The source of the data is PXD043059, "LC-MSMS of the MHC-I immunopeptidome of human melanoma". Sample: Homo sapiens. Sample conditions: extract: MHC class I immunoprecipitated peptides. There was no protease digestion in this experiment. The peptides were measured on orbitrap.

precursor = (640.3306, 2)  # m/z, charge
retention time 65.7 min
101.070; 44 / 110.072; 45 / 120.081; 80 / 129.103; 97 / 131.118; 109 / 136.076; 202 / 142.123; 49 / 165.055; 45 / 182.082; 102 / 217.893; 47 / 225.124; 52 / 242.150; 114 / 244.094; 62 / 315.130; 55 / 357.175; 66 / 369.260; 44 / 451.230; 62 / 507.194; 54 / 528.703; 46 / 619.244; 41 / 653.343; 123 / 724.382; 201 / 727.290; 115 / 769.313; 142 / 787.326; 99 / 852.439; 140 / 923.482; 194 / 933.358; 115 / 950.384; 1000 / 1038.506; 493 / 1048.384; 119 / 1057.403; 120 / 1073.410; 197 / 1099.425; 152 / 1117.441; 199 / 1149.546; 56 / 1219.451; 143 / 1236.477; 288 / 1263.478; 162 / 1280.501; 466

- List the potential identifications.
  IQDAQAAMRLY (near certain)

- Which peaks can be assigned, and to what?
  1038.506 → y9+
136.076 → Imm-Y
724.382 → y6+
923.482 → y8+
852.439 → y7+
653.343 → y5+
242.150 → b2+
182.082 → y1+
357.175 → b3+
1149.546 → y10-NH3+
315.130 → internal-QDA
225.124 → b2-NH3+
101.070 → Imm-Q